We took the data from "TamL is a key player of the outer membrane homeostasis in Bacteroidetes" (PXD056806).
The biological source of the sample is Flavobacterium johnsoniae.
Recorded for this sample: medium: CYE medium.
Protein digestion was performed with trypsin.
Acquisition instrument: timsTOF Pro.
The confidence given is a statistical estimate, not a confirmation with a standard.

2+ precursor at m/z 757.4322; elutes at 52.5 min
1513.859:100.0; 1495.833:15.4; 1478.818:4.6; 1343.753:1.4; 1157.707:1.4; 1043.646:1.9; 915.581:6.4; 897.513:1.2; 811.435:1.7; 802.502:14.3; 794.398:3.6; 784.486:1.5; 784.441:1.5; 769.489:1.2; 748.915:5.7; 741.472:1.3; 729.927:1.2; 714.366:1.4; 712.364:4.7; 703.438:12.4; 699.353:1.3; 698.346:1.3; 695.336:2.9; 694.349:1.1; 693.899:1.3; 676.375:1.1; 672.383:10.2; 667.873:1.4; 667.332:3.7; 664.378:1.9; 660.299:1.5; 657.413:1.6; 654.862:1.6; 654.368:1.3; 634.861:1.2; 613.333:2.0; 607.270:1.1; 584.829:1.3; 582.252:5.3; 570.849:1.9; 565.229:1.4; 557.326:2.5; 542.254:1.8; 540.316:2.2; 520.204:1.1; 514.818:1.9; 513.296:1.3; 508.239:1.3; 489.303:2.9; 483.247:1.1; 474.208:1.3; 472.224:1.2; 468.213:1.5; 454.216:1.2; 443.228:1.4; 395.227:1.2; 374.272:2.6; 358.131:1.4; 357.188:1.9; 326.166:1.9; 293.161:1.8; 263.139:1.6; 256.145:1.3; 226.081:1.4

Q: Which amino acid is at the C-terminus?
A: K, lysine.

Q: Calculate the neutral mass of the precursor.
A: Computed: 1512.850 Da. Method: (m/z − 1.00728) × 2.

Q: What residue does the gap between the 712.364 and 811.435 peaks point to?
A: Here the gap is 99.071, a match for valine (V) with its residue mass of 99.068.

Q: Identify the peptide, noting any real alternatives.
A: GLGENQLVTLDKVK, near certain, 99%

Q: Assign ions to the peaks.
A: 374.272 y3, 489.303 y4, 703.438 y6, 802.502 y7, 915.581 y8, 1043.646 y9, 1157.707 y10, 1343.753 y12, 672.383 y12++, 712.364 b7, 811.435 b8, 784.486 y7-H2O, 634.861 y11-H2O++, 582.252 b6-NH3, 694.349 b7-H2O, 695.336 b7-NH3, 794.398 b8-NH3, 748.915 parent-NH3++, 1513.859 parent

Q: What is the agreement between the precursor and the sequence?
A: Since the calculated m/z is 757.4329, the error works out to -0.9 ppm.

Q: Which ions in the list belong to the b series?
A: b7 and b8.